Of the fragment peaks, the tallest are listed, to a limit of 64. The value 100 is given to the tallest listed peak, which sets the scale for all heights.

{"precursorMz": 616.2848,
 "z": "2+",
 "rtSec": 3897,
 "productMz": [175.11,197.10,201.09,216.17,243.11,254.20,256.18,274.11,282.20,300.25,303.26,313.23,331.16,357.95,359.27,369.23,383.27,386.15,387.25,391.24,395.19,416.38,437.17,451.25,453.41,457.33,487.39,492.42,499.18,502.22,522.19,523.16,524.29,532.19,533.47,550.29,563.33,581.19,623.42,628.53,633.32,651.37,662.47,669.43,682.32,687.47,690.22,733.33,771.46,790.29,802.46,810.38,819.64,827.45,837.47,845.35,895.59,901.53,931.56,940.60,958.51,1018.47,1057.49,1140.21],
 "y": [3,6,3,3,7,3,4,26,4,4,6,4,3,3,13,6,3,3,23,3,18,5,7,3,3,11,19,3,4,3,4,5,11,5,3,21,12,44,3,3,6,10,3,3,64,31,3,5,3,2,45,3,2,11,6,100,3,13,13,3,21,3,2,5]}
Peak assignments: y1 = 175.11 | y3 = 395.19 | y4 = 524.29 | y5 = 581.19 | y6 = 682.32 | y7 = 845.35 | y8 = 958.51 | b3 = 274.11 | b4 = 387.25 | b5 = 550.29 | b6 = 651.37 | b8 = 837.47 | b10 = 1057.49 | y5-H2O = 563.33 | y7-H2O = 827.45 | b3-H2O = 256.18 | b4-H2O = 369.23 | b5-H2O = 532.19 | b6-H2O = 633.32 | a4 = 359.27
Best match: SGEIYTGEGYR
P(correct): 99%
Modified residues: none | Chemical formula: C53H78N14O20 | Theoretical neutral mass: 1230.5517 Da | Error: +2.7 ppm | Intensity explained: 60% | Bonds covered: 7 of 10 | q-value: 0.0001 | Neutral mass: 1230.555 Da

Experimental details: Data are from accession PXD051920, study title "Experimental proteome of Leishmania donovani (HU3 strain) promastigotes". The sample material stems from Leishmania donovani. Sample conditions: strain: HU3; material: promastigote cells; time: mid-logarithmic growth phase; medium: RPMI with 10% fetal bovine serum and hemin. Digestion protease: trypsin. MS used: LTQ Orbitrap Velos. Fragment masses are of low resolution, good to about 0.5 m/z.